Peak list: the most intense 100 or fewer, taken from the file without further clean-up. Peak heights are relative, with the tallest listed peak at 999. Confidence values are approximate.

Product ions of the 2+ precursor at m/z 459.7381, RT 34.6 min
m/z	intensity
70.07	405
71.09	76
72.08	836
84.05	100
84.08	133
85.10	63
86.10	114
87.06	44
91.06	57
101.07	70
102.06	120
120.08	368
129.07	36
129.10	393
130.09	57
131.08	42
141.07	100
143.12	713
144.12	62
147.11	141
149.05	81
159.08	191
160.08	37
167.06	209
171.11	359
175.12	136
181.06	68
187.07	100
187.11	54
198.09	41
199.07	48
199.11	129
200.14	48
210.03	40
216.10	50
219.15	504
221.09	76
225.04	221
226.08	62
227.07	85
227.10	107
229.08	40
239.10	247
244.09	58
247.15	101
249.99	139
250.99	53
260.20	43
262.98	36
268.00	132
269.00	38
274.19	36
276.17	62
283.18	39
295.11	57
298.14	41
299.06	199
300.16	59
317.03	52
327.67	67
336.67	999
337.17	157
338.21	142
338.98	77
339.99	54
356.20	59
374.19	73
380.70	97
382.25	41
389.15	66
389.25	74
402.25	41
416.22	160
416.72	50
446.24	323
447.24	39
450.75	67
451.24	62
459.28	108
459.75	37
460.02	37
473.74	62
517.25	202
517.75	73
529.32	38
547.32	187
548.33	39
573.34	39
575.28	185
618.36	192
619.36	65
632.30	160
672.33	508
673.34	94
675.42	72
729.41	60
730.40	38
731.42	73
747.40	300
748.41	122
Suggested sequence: FVPESSPR (fairly confident, 90%)
Mods: none
Formula: C41H63N11O13
Explained intensity: 37%
Cleavages seen: 4 of 7
Observed mass: 917.462 Da
Order not fixed by the main ion series: F1-V2, S5-P7
Fragment assignments:
y6++	336.67
Imm-V	72.08
y6+	672.33
a2+	219.15
Imm-P	70.07
Imm-F	120.08
y4+	446.24
y5+	575.28
y6++ isotope	337.17
y1+	175.12
Imm-E	102.06
b2+	247.15
Imm-E-H2O	84.05
y6+ isotope	673.34
y6-H2O++	327.67
y4+ isotope	447.24
Looks chimeric with: AVEAGTLTR/2 at m/z 459.26, with b2+ 171.11, y2+ 276.17, b3+ 300.16, y3+ 389.25, y5+ 547.32, y6+ 618.36, y7+ 747.40

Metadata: The digest was prepared with trypsin. The peptides were measured on Q Exactive.